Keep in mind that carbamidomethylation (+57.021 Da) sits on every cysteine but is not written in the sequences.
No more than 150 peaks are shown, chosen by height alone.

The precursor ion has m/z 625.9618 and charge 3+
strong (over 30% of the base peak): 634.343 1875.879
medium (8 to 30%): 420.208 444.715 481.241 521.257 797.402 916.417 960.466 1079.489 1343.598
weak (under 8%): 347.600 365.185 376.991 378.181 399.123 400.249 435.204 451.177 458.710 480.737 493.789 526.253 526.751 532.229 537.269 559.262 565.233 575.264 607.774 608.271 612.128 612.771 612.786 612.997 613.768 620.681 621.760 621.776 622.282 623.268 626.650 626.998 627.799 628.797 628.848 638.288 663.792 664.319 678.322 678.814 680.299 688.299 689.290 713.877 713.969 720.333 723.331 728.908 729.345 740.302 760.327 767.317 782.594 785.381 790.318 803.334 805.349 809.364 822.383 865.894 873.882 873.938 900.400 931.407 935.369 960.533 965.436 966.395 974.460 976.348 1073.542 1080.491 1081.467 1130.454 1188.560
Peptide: MKEGQNDIYYITGESK
Confidence: 90%
Modifications: none
Calculated monoisotopic mass: 1874.8720 Da
Share of listed intensity explained: 56%
Order not fixed by the main ion series: M1-N6, G13-K16
Peak identities: 1875.879 is precursor | 634.343 is y6 | 960.466 is y8 | 797.402 is y7 | 1079.489 is b9 | 521.257 is y5 | 916.417 is b8 | 420.208 is y4 | 803.334 is b7 | 1073.542 is y9 | 621.776 is b10²⁺ | 1080.491 is b9 isotope | 480.737 is y8²⁺ | 612.771 is b10-H2O²⁺ | 622.282 is b10²⁺ isotope | 1188.560 is y10 | 720.333 is b12-NH3²⁺ | 688.299 is b6 | 678.322 is b11²⁺ | 458.710 is b8²⁺

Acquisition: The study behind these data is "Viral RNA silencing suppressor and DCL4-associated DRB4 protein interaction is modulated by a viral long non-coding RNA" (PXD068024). The sample under study is from Nicotiana benthamiana. The study searches for host protein partners of the beet necrotic yellow vein virus silencing suppressor p14 in Nicotiana benthamiana leaves. Partners were captured by anti-Flag immunoprecipitation of transiently expressed Flag-p14 (against untagged p14) and by TurboID proximity labelling of TurboID-EYFP-p14 (against TurboID-EYFP), three biological replicates per construct, followed by LC-MS/MS. Sample conditions: material: leaf; treatment: TurboID-EYFP-p14 (bait); extract: streptavidin enrichment of biotinylated proteins; dose: 200 µM biotin; time: 40 h post-infiltration plus 6 h biotin; method: timsTOF Pro 2, DDA. Protein cleavage by trypsin.